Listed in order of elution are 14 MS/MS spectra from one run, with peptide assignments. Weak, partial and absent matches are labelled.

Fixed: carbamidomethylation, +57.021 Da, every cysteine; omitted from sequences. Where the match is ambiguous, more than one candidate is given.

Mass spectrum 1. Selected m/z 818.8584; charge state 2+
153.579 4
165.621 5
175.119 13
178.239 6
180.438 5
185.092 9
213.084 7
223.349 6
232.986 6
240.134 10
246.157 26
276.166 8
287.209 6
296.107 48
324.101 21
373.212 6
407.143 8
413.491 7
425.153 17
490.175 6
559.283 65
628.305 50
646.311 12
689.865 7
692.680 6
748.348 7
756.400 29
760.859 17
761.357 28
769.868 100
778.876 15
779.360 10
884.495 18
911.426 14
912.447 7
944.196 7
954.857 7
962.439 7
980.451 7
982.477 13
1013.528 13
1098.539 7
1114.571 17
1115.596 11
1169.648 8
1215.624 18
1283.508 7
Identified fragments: {"y1 +R": 175.119, "y2 +A": 246.157, "y5 +PSE": 559.283, "y8 +KKS(ph)": 982.477, "b2 +CY": 324.101, "b3 +T": 425.153, "b7": 911.426, "y6-H3PO4": 628.305, "y7-H3PO4": 756.400, "y8-H3PO4": 884.495, "y9-H3PO4": 1013.528, "y10-H3PO4": 1114.571, "y11-H3PO4": 1215.624, "b3-H2O": 407.143, "b8-H3PO4": 980.451, "a2": 296.107, "p-H3PO4++": 769.868, "int PS": 185.092}
Candidates, best first:
#1 CYTTEKKS(ph)PSEAR 0.99

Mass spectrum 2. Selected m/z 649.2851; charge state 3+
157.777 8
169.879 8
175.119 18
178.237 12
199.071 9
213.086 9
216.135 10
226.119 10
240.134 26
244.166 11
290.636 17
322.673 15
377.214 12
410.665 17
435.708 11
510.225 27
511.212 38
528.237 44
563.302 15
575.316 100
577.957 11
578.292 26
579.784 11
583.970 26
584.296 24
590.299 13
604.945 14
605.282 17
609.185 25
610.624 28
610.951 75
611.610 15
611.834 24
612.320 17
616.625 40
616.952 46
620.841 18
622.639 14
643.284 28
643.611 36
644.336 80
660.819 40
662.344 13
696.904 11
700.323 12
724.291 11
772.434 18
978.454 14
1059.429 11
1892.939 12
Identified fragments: {"y1 +R": 175.119, "y3 +TT": 377.214, "y5 +PT": 575.316, "y7++ +KS(ph)": 435.708, "y11++": 660.819, "b6++": 410.665, "y6-H3PO4": 644.336, "y6-H3PO4++": 322.673, "y7-H3PO4": 772.434, "y10-H3PO4++": 563.302, "y11-H3PO4++": 611.834, "b4-H3PO4": 528.237, "b4-NH3": 609.185, "b8-H3PO4": 978.454, "p-H3PO4+++": 616.625, "p-H2O+++": 643.284, "p-NH3+++": 643.611, "int PQ": 226.119}
Candidates, best first:
#1 QCRT(ph)PPQQKS(ph)PTTTR 0.99

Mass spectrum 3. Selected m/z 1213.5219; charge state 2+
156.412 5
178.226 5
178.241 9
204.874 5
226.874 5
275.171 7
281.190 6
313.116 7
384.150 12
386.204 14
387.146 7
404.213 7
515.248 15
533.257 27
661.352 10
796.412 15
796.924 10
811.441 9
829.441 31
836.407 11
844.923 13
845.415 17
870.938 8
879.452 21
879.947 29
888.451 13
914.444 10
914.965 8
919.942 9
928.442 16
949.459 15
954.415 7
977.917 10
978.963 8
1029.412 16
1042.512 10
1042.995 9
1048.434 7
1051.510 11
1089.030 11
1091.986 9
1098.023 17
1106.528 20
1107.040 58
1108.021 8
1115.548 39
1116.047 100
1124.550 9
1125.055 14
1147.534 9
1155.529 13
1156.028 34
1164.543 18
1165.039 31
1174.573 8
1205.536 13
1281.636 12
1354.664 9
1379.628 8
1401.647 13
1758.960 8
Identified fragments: {"y2 +QK": 275.171, "y3 +E": 404.213, "y4 +E": 533.257, "y5 +K": 661.352, "y7 +PA": 829.441, "y12": 1379.628, "y15++ +PGR": 845.415, "y20++": 1091.986, "y3-H2O": 386.204, "y4-H2O": 515.248, "y7-H2O": 811.441, "y12-H3PO4": 1281.636, "y15-H3PO4++": 796.412, "y15-H2O++": 836.407, "y17-H3PO4++": 928.442, "y20-H3PO4++": 1042.995, "b3-H2O": 313.116, "b4-H2O": 384.150, "b10-H3PO4": 949.459, "b10-H2O": 1029.412, "b12-H3PO4": 1174.573, "p-H3PO4++": 1164.543, "p-H3PO4++ isotope": 1165.039}
Candidates, best first:
#1 ENSAAPS(ph)PGRPQSAS(ph)PAKEEQK 0.75
#2 ENSAAPS(ph)PGRPQS(ph)ASPAKEEQK 0.10
The doubt is over which residue is modified.

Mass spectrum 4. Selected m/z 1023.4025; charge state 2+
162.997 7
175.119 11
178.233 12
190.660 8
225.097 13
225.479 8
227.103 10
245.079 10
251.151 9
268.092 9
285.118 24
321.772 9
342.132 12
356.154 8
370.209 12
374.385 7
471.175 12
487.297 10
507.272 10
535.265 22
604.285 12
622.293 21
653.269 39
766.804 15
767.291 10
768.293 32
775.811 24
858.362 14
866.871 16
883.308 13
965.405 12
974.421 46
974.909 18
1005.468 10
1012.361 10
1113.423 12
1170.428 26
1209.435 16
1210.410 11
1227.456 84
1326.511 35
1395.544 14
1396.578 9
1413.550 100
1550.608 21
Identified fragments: {"y1 +R": 175.119, "y6": 653.269, "y7 +D": 768.293, "y8 +D": 883.308, "y9 +E": 1012.361, "y10 +T": 1113.423, "y11 +G": 1170.428, "y12 +G": 1227.456, "y13 +V": 1326.511, "y14 +S": 1413.550, "y15 +H": 1550.608, "y15++": 775.811, "y12-H2O": 1209.435, "y12-NH3": 1210.410, "y14-H2O": 1395.544, "y15-H2O++": 766.804, "y15-NH3++": 767.291, "y17-H3PO4++": 866.871, "b3-H3PO4": 285.118, "b5-H3PO4": 535.265, "b6-H3PO4": 622.293, "b8-H2O": 858.362, "p-H3PO4++": 974.421, "int HS": 225.097, "int LH": 251.151}
Candidates, best first:
#1 SQS(ph)LHSVGGTEDDSSCGSR 0.55
#2 S(ph)QSLHSVGGTEDDSSCGSR 0.45
The doubt is over which residue is modified.

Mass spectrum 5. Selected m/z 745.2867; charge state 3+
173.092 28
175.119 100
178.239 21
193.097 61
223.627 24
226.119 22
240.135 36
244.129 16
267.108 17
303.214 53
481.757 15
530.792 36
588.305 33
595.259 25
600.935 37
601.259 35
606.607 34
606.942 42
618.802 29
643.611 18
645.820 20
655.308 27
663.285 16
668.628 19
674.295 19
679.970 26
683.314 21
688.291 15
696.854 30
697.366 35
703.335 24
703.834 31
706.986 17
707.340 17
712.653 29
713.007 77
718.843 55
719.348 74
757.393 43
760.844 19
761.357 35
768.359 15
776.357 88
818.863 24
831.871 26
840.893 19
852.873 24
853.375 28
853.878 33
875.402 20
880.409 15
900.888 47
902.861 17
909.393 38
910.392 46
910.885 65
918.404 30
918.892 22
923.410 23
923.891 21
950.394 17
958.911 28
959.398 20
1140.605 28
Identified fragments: {"y1 +R": 175.119, "y2 +K": 303.214, "y9++": 618.802, "y11++ +AE": 718.843, "y12++ +D": 776.357, "y14++ +S(ph)Q": 923.891, "y13-NH3++": 831.871, "y15-H3PO4++": 918.404, "y11++ isotope": 719.348}
Candidates, best first:
#1 GY(ph)SS(ph)QDAEEQDREFEKR 0.35
#2 GYS(ph)S(ph)QDAEEQDREFEKR 0.35
#3 GY(ph)S(ph)SQDAEEQDREFEKR 0.30
The doubt is over which residue is modified.

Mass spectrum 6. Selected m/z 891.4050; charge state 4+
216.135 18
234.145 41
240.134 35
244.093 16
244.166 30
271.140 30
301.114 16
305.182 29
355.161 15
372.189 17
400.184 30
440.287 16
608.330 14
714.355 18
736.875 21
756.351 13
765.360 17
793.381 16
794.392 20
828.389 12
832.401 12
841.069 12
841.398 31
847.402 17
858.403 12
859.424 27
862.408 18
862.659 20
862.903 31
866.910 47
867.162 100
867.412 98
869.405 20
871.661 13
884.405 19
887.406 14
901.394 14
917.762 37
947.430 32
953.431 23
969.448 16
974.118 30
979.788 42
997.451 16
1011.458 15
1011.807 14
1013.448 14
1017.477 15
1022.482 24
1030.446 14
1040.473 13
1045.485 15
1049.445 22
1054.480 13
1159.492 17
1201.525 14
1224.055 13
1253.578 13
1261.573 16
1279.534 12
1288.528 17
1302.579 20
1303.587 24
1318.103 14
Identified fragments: {"y2 +SK": 234.145, "y3 +A": 305.182, "y8": 859.424, "y11++ +SLR": 608.330, "y13++ +QE": 736.875, "y14++ +D": 794.392, "b3 +VGN": 271.140, "b4 +E": 400.184, "b6 +KW": 714.355, "y2-H2O": 216.135, "b10-H2O": 1040.473, "b24-H3PO4++": 1303.587, "a4": 372.189, "p-H3PO4++++": 866.910, "int EGG": 244.093, "int GNE": 301.114, "p-H3PO4++++ isotope": 867.162, "p-H3PO4++++ 2nd isotope": 867.412}
Candidates, best first:
#1 VGNEKWTEGGGHS(ph)REGVDDQESLRPSNQQASK 0.50
#2 VGNEKWT(ph)EGGGHSREGVDDQESLRPSNQQASK 0.40
The doubt is over which residue is modified.

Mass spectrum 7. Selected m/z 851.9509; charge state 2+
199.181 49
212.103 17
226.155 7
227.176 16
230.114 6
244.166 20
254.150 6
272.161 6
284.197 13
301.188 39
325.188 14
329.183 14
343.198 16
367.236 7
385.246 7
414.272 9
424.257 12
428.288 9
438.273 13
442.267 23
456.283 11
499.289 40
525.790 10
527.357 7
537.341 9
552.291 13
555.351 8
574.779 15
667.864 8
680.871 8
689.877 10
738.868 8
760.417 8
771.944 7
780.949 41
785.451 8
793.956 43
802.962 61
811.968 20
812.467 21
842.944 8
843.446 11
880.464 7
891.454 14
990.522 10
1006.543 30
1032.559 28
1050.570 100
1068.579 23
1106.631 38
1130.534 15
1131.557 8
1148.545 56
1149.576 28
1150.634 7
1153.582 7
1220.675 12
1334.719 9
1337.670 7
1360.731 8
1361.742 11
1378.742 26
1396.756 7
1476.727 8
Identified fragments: {"y2 +PK": 244.166, "y3 +G": 301.188, "y5 +PT": 499.289, "y10": 1148.545, "y10++": 574.779, "y14": 1476.727, "y14++": 738.868, "b2 +LI": 227.176, "b3 +G": 284.197, "b4 +T": 385.246, "b5 +A": 456.283, "b6 +V": 555.351, "y2-H2O": 226.155, "y10-H3PO4": 1050.570, "y10-H2O": 1130.534, "y10-H3PO4++": 525.790, "y12-H3PO4": 1220.675, "y14-H3PO4": 1378.742, "y14-H3PO4++": 689.877, "b4-H2O": 367.236, "b5-H2O": 438.273, "b6-H2O": 537.341, "b11-H3PO4": 1106.631, "a2": 199.181, "a5": 428.288, "a6": 527.357, "p-H3PO4++": 802.962, "p-H2O++": 842.944, "int GTA-H2O": 212.103, "int GTA": 230.114, "int IGT-H2O": 254.150, "int IGT": 272.161, "int VPQ": 325.188, "int GTAV": 329.183, "int IGTA": 343.198, "p-H2O++ isotope": 843.446}
Candidates, best first:
#1 LIGTAVPQRTS(ph)PTGPK 0.90
#2 LIGTAVPQRT(ph)SPTGPK 0.10
The doubt is over which residue is modified.

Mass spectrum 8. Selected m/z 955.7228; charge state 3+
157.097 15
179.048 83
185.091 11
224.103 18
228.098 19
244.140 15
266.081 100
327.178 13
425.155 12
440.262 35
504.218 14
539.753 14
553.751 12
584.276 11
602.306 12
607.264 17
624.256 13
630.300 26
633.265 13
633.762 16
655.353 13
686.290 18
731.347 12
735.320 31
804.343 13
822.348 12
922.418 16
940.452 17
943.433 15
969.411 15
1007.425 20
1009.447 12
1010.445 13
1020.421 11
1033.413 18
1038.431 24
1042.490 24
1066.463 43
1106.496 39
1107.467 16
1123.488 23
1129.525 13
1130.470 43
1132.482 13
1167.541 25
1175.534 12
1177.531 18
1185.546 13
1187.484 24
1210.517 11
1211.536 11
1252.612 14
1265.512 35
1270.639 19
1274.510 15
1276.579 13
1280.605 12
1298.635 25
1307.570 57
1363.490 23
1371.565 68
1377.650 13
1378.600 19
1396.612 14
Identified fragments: {"y1 +C": 179.048, "y2 +S": 266.081, "y9": 1033.413, "y10 +P": 1130.470, "y11 +G": 1187.484, "y12 +S": 1274.510, "y13 +P": 1371.565, "y13++": 686.290, "b2 +SR": 244.140, "b3 +T(ph)": 425.155, "y9-CH4SO": 969.411, "y10-CH4SO": 1066.463, "y11-CH4SO": 1123.488, "y12-CH4SO": 1210.517, "y13-CH4SO": 1307.570, "b3-H3PO4": 327.178, "b4-H3PO4": 440.262, "b5-H3PO4": 607.264, "b6-H3PO4": 735.320, "b7-H3PO4": 822.348, "b9-H3PO4": 1038.431, "b12-H2O": 1363.490, "b13-H3PO4": 1396.612, "int PS-CO": 157.097, "int PS": 185.091}
Candidates, best first:
#1 SRT(ph)LS(ph)QSSESGTLPSGPPGHTM(ox)EVSC 0.25
#2 SRT(ph)LSQS(ph)SESGTLPSGPPGHTM(ox)EVSC 0.25
#3 S(ph)RTLS(ph)QSSESGTLPSGPPGHTM(ox)EVSC 0.15
#4 S(ph)RTLSQS(ph)SESGTLPSGPPGHTM(ox)EVSC 0.10
The doubt is over which residue is modified.

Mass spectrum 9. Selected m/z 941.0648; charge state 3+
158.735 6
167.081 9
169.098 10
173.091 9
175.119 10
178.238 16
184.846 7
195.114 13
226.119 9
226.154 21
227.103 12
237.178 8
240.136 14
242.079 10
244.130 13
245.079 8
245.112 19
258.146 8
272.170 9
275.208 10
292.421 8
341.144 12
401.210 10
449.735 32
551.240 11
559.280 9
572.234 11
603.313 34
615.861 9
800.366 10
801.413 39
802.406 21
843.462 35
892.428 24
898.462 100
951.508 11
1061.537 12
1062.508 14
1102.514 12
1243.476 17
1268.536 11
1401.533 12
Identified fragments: {"y1 +R": 175.119, "y5": 603.313, "y7 +PT": 801.413, "y7++": 401.210, "y8 +P": 898.462, "y8++": 449.735, "y9 +Y": 1061.537, "b4-H2O": 341.144, "a3": 244.130}
Candidates, best first:
#1 SSPSSSLS(ph)PGSGGTDSDSSYPPTPTTER 0.15
#2 SS(ph)PSSSLSPGSGGTDSDSSYPPTPTTER 0.15
#3 S(ph)SPSSSLSPGSGGTDSDSSYPPTPTTER 0.05
The doubt is over which residue is modified.

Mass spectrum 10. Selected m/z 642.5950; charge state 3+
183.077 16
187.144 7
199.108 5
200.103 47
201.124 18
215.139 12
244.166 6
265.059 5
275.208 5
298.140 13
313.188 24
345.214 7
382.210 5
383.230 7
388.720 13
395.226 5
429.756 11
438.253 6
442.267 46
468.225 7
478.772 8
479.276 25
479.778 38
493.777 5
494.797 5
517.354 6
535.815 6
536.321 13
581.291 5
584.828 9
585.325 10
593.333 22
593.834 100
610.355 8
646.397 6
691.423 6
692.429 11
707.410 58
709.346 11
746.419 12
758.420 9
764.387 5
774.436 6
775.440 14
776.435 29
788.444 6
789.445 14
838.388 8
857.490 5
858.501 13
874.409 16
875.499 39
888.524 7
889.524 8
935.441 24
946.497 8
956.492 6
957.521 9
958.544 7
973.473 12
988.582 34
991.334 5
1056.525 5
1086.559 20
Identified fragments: {"y4": 581.291, "y5 +Q": 709.346, "y6 +E": 838.388, "y7 +P": 935.441, "y7++": 468.225, "b8": 991.334}
Candidates, best first:
#1 GQRSM(ox)DGY(ph)PEQFCVR 0.80
#2 GQRS(ph)M(ox)DGYPEQFCVR 0.10
The doubt is over which residue is modified.

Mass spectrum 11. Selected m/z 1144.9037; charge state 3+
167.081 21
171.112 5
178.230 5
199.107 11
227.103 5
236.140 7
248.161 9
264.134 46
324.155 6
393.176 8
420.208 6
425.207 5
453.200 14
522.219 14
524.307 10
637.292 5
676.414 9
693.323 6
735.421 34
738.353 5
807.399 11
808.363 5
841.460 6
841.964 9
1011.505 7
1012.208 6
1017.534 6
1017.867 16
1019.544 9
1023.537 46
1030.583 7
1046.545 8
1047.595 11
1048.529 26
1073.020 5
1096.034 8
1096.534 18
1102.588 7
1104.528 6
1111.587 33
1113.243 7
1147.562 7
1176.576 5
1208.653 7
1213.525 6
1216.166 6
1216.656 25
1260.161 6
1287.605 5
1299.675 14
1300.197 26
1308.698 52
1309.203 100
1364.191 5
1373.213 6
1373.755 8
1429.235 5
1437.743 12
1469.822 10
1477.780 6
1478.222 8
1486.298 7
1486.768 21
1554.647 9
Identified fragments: {"y10": 1047.595, "y10++": 524.307, "y14": 1469.822, "y14++": 735.421, "y24++": 1216.166, "y25++ +S(ph)": 1299.675, "b2 +TP": 199.107, "y10-NH3": 1030.583, "y22-NH3++": 1102.588, "a2": 171.112}
Candidates, best first:
#1 TPSPPEEPS(ph)PLPSPTASPNHTLAPASPAPVRPR 0.35
#2 TPS(ph)PPEEPSPLPSPTASPNHTLAPASPAPVRPR 0.15
The doubt is over which residue is modified.

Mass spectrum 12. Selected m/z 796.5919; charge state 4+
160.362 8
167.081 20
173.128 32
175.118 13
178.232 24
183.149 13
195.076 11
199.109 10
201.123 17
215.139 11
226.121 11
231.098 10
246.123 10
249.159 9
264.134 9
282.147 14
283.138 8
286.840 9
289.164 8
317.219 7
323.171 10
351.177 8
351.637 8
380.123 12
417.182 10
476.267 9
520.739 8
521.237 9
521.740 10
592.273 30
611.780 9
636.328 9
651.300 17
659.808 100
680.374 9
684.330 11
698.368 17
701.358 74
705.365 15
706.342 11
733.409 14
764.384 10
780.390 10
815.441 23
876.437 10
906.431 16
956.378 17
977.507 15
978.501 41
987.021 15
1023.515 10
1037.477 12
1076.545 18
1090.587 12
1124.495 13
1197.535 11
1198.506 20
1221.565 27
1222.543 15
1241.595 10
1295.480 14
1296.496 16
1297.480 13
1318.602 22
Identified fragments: {"y1 +R": 175.118, "y2 +N": 289.164, "y5 +SSE": 592.273, "y6 +L": 705.365, "y8 +NS": 906.431, "y9 +M": 1037.477, "y10 +S": 1124.495, "y11 +P": 1221.565, "y12 +P": 1318.602, "y12++": 659.808, "b2 +SL": 201.123, "y12-NH3++": 651.300, "a2": 173.128, "int PPS-H2O": 264.134, "int PPS": 282.147, "int PPQ": 323.171}
Candidates, best first:
#1 SLTEMSSDFGHSS(ph)PPPQPPSMNSLSSENR 0.35
#2 SLTEMS(ph)SDFGHSSPPPQPPSMNSLSSENR 0.15
#3 SLT(ph)EMSSDFGHSSPPPQPPSMNSLSSENR 0.15
#4 SLTEMSS(ph)DFGHSSPPPQPPSMNSLSSENR 0.10
The doubt is over which residue is modified.

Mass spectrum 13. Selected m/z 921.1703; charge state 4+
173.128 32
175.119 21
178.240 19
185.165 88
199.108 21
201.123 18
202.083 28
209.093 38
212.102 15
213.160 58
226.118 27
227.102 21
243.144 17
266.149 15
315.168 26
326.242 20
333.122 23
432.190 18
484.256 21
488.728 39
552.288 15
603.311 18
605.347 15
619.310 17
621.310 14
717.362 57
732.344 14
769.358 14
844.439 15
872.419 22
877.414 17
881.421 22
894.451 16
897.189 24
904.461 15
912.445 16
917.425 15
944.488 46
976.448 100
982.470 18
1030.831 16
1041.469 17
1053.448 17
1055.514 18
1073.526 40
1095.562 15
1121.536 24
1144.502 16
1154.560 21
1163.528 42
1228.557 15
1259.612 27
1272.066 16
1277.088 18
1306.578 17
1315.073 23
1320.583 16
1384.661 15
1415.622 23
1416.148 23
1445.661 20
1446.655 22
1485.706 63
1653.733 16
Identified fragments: {"y1 +R": 175.119, "y6": 717.362, "y8 +NL": 944.488, "y9 +E": 1073.526, "y10 +W": 1259.612, "y12 +PE": 1485.706, "b2 +NK": 243.144, "y9-H2O": 1055.514, "y10-H2O++": 621.310, "b2-NH3": 226.118, "b23-H3PO4++": 1320.583}
Candidates, best first:
#1 NKGPS(ph)PVSSEGIKDFFS(ph)MKPEWENLNQSNVR 0.20
#2 NKGPSPVS(ph)SEGIKDFFS(ph)MKPEWENLNQSNVR 0.20
#3 NKGPSPVSS(ph)EGIKDFFS(ph)MKPEWENLNQSNVR 0.15
#4 NKGPS(ph)PVSS(ph)EGIKDFFSMKPEWENLNQSNVR 0.10
The doubt is over which residue is modified.

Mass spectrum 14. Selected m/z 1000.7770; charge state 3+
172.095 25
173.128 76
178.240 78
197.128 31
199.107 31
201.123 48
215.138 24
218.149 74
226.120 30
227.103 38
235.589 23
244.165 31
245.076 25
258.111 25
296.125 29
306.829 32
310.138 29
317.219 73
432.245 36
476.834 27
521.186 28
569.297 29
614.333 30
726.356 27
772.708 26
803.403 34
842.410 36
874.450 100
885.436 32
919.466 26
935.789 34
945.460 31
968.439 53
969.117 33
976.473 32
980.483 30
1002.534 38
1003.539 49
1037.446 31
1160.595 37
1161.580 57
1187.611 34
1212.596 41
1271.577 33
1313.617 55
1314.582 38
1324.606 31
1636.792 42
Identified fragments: {"y2 +AK": 218.149, "y3 +V": 317.219, "y4 +D": 432.245, "y7 +EEI": 803.403, "y8 +A": 874.450, "y9 +K": 1002.534, "b2 +SL": 201.123, "y11-NH3++": 614.333, "a2": 173.128, "int DFEE": 521.186}
Candidates, best first:
#1 SLM(ox)S(ph)S(ph)PEDLTKDFEELKAEEIDVAK 0.55
#2 S(ph)LM(ox)SS(ph)PEDLTKDFEELKAEEIDVAK 0.15
#3 SLM(ox)SS(ph)PEDLT(ph)KDFEELKAEEIDVAK 0.10
#4 S(ph)LM(ox)S(ph)SPEDLTKDFEELKAEEIDVAK 0.05
The doubt is over which residue is modified.

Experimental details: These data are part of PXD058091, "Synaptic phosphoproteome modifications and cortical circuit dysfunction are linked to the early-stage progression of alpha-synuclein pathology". In terms of species, the sample is from Mus musculus. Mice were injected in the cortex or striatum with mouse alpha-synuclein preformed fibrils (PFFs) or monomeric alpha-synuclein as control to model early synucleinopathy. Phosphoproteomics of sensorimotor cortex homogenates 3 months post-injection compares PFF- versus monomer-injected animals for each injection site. Recorded for this sample: strain: C57; material: sensorimotor cortex homogenate; treatment: monomeric alpha-synuclein (control); time: 3 months post-injection; extract: phosphopeptide enrichment (PolyMAC). The protein sample was treated with trypsin for digestion. The instrument in this experiment was Orbitrap Fusion Lumos; ions were fragmented by HCD.